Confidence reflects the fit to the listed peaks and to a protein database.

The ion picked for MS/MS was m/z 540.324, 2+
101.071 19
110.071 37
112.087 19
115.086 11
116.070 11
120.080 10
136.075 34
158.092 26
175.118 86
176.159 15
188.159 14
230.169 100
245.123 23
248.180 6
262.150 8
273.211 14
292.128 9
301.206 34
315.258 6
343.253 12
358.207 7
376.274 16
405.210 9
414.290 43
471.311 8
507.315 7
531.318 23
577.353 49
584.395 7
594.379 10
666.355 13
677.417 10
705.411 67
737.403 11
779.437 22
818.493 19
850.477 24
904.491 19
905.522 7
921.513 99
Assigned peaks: 175.118: y1 +R | 262.150: y2 +S | 666.355: y5 +YQL | 779.437: y6 +L | 301.206: b1 +(+229.16)-A | 414.290: b2 +L | 577.353: b3 +Y | 705.411: b4 +Q | 818.493: b5 +L | 905.522: b6 +S | 158.092: y1-NH3 | 245.123: y2-NH3 | 358.207: y3-NH3 | 273.211: a1 | 677.417: a4 | 531.318: precursor-H2O^2 | 292.128: internal-YQ | 405.210: internal-LYQ | 101.071: Imm-Q | 112.087: Imm-R-NH3 | 136.075: Imm-Y | 230.169: cleaved tag
Peptide: (+229.16)-ALYQLSR
Certainty: 0.99
Lower-ranked matches: none found
PTMs: a TMT 6/10/11-plex tag on the N-terminus
Chemical formula: C46[13C]4H83N12[15N]O13
Calculated monoisotopic mass: 1078.6338 Da
Share of listed intensity explained: 66%
Cleavages seen: 6 of 6
Protein: Armadillo repeat-containing protein 4 (NEMVEDRAFT_v1g96973, A7RXR2)
Neutral mass: 1078.633 Da
Stretches of unproven order: none

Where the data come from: The sample originates from Nematostella vectensis. Conditions of this sample: material: decellularized mesoglea (extracellular matrix). Cleaved with trypsin. The instrument used was Q Exactive.